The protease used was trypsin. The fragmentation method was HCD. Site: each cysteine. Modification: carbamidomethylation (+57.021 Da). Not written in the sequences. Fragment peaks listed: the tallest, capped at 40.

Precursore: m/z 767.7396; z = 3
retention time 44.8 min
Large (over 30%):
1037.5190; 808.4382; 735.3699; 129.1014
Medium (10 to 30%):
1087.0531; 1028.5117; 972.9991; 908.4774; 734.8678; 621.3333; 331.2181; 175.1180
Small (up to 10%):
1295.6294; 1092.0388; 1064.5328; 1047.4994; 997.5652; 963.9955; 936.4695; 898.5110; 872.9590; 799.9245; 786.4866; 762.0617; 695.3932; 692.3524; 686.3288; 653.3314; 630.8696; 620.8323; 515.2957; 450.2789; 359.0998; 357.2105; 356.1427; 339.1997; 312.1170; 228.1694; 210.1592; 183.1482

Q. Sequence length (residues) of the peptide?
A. A total of 19 residues.

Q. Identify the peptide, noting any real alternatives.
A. KVEEAEPEEFVVEKVLDRR
Estimated probability: 0.99

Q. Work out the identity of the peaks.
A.
175.1180: y1
210.1592: b2-H2O
228.1694: b2
331.2181: y2
339.1997: b3-H2O
356.1427: internal-EPE
357.2105: b3
630.8696: y10 2+
686.3288: b6
695.3932: y11 2+
762.0617: precursor-NH3 3+
786.4866: y6
799.9245: y13-NH3 2+
808.4382: y13 2+
872.9590: y14 2+
898.5110: y7-NH3
908.4774: y15 2+
963.9955: y16-H2O 2+
972.9991: y16 2+
997.5652: y8-NH3
1028.5117: y17-H2O 2+
1037.5190: y17 2+
1087.0531: y18 2+

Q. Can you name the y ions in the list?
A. y1, y2, y6, y10, y11, y13, y14, y15, y16, y17 and y18.